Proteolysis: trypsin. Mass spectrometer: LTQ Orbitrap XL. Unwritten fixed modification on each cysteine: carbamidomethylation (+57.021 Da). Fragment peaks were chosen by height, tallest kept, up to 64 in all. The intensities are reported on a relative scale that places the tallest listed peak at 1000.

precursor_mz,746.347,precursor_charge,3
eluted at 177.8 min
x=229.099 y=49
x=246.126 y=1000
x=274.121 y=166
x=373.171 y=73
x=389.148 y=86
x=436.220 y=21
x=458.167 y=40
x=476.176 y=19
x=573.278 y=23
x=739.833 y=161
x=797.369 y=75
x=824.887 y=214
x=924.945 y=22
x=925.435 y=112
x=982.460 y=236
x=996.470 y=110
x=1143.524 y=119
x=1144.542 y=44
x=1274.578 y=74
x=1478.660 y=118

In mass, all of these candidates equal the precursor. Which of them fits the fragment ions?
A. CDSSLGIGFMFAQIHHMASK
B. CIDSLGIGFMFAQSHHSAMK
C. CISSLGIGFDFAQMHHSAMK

It is B, CIDSLGIGFMFAQSHHSAMK. b and y ions with a match: 2 for A, 15 for B and 4 for C.

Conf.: 0.99
Marked peaks:
| m/z | ion |
|---|---|
| 246.13 | a2 |
| 982.46 | y18²⁺ |
| 824.89 | y15²⁺ |
| 274.12 | b2 |
| 739.83 | y13²⁺ |
| 1143.52 | y10 |
| 1478.66 | y13 |
| 925.44 | y8 |
| 996.47 | y9 |
| 389.15 | b3 |
| 797.37 | y7 |
| 1274.58 | y11 |
| 373.17 | internal DSLG |
| 458.17 | b4-H2O |
| 573.28 | y5 |
| 924.95 | y17²⁺ |
| 436.22 | y4 |
| 476.18 | b4 |